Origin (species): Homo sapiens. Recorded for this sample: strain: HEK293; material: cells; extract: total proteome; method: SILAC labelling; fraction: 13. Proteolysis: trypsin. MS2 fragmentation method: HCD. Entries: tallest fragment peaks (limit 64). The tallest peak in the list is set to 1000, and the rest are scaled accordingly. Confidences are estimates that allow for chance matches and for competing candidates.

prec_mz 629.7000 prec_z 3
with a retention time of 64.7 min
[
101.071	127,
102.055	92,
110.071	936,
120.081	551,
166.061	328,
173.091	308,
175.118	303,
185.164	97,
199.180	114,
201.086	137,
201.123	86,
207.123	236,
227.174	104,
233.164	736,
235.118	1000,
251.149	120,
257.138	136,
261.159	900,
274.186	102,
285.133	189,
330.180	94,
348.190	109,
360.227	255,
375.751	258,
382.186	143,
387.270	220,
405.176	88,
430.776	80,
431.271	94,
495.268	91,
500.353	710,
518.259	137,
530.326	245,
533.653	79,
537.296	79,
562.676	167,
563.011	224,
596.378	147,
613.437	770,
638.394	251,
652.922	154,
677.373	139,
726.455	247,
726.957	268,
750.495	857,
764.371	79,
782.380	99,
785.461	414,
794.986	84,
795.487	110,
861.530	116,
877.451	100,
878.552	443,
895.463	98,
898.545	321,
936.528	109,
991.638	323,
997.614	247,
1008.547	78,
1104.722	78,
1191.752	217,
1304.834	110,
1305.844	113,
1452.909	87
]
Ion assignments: {"101.071": "Q immonium", "102.055": "E immonium", "110.071": "H immonium", "120.081": "F immonium", "173.091": "a2", "175.118": "y1", "199.180": "int(IL-CO)", "201.086": "b2", "201.123": "int(LS)", "207.123": "int(PH-CO)", "227.174": "int(IL)", "233.164": "int(FL-CO)", "235.118": "int(PH)", "251.149": "int(HL)", "257.138": "int(HF-CO)", "261.159": "int(FL)", "274.186": "y2", "285.133": "int(HF)", "330.180": "int(FLS-H2O)", "348.190": "int(FLS)", "375.751": "y6(2+)", "382.186": "int(PHF)", "387.270": "y3", "431.271": "y7-NH3(2+)", "495.268": "int(PHFL)", "500.353": "y4", "530.326": "y13(3+)", "562.676": "y14(3+)", "563.011": "y14(3+) isotope", "596.378": "y10(2+)", "613.437": "y5", "652.922": "y11(2+)", "726.455": "y12(2+)", "726.957": "y12(2+) isotope", "750.495": "y6", "764.371": "b7-H2O", "782.380": "b7", "794.986": "y13(2+)", "795.487": "y13(2+) isotope", "861.530": "y7-NH3", "877.451": "b8-H2O", "878.552": "y7", "895.463": "b8", "991.638": "y8", "1008.547": "b9", "1104.722": "y9", "1191.752": "y10", "1304.834": "y11", "1305.844": "y11 isotope"}
Peptide candidates:
1. AEPHFLSILQHLLLVR with an M+1 precursor, 90%
Matched intensity: 83%
Protein: Protein diaphanous homolog 1 (DIAPH1, O60610)
Organism: Homo sapiens
Precursor neutral mass: 1886.078 Da (M+1 peak)
Order taken from the database: A1-E2